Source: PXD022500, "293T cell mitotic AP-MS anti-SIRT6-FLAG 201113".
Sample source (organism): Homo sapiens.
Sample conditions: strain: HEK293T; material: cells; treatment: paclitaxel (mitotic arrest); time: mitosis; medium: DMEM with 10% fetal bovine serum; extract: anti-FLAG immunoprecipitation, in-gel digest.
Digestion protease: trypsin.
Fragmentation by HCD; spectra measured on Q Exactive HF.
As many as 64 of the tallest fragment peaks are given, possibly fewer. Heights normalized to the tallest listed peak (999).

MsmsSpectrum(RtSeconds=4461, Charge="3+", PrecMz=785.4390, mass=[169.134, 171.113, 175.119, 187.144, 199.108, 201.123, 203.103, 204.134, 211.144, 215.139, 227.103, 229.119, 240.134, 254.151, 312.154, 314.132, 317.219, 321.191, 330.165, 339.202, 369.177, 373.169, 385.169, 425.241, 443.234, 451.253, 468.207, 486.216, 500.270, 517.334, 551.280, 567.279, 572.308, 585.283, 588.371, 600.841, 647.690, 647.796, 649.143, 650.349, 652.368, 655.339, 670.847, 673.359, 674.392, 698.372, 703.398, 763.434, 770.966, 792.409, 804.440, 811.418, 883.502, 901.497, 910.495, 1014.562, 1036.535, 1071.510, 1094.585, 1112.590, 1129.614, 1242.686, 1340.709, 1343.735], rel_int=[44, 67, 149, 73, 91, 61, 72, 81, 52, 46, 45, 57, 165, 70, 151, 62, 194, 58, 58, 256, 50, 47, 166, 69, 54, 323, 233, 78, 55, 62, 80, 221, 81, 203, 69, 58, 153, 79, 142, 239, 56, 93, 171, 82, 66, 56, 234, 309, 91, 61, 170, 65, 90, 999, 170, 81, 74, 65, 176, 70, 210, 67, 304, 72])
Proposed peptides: {"[Gln->pyro-Glu]-QKVPDVLFTTIDLPTDATVIGK": 0.90}
Chemical formula: C108H176N24O34 | Calculated mass: 2353.2781 Da | Precursor error: +7.3 ppm | Explained intensity: 71% | Bond coverage: 17 of 21 | Protein match: C2 domain-containing protein 5 (C2CD5, Q86YS7) | Taxon: Homo sapiens | Residues the ladder does not order: Q1-K2, P4-D5, T18-V19, G21-K22
Fragment ions:
- y2, 204.134
- y3, 317.219
- y5, 517.334
- y6, 588.371
- y7, 703.398
- y8, 804.440
- y9, 901.497
- y9 2+, 451.253
- y11, 1129.614
- y12, 1242.686
- y13, 1343.735
- b2, 240.134
- b3, 339.202
- b5, 551.280
- b6, 650.349
- b7, 763.434
- b8, 910.495
- b10, 1112.590
- b12, 1340.709
- b3-H2O, 321.191
- b10-H2O, 1094.585
- internal IG, 171.113
- internal TI-CO, 187.144
- internal PT, 199.108
- internal TV, 201.123
- internal TT, 203.103
- internal LP, 211.144
- internal TI, 215.139
- internal ID, 229.119
- internal VPD, 312.154
- internal PTD, 314.132
- internal TID, 330.165
- internal PTDA, 385.169
- internal PDVL, 425.241
- internal PTDAT, 486.216
- internal PDVLF, 572.308
- internal PTDATV, 585.283
- internal PDVLFT, 673.359